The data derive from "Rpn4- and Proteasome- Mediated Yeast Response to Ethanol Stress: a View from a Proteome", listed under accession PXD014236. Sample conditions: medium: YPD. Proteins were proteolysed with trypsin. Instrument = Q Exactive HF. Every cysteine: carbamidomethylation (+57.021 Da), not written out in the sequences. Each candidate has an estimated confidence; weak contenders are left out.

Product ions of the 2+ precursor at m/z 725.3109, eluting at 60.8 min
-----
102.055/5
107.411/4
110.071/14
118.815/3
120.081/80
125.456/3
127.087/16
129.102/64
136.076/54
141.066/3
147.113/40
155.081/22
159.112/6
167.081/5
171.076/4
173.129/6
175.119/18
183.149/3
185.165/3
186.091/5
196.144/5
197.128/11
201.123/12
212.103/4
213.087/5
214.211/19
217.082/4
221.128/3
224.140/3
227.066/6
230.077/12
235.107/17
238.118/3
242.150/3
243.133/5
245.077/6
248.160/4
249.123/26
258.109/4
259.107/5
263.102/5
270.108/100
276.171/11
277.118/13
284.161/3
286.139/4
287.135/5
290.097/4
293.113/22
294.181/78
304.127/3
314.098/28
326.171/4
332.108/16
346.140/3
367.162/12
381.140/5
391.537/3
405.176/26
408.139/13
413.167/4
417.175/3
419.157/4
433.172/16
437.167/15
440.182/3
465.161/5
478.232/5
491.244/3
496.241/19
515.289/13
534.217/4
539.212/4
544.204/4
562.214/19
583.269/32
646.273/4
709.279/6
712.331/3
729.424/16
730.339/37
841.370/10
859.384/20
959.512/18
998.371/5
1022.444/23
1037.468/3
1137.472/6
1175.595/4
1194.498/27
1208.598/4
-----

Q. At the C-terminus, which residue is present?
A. The residue is lysine (K).

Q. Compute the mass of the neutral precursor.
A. The neutral mass is 1448.607 Da, from (m/z − 1.00728) × 2.

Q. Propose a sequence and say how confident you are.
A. ASPGDYEFSSDFK (99%)

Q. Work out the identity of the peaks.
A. {"internal PGD": 270.108, "imm(F)": 120.081, "y2": 294.181, "y1-18": 129.102, "imm(Y)": 136.076, "y1": 147.113, "y6": 730.339, "y5": 583.269, "y10": 1194.498, "y8": 1022.444, "y7": 859.384, "y4": 496.241, "internal PGDYE": 562.214, "internal PGDY": 433.172, "internal FSSD": 437.167, "internal DYE": 408.139, "y2-18": 276.171, "y7-18": 841.370, "y9": 1137.472, "internal PGDYEF": 709.279, "imm(E)": 102.055, "y4-18": 478.232, "internal GDYE": 465.161, "internal SSD": 290.097, "y11^2": 646.273, "y6-18": 712.331, "b2-18": 141.066, "internal YEF": 440.182, "b3-18": 238.118}

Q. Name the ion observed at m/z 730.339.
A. The peak at m/z 730.339 comes from y6, that is, the last 6 residues (FSSDFK), charge 1+.

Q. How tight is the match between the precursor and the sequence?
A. Using the theoretical m/z of 725.3121, one obtains an error of -1.6 ppm.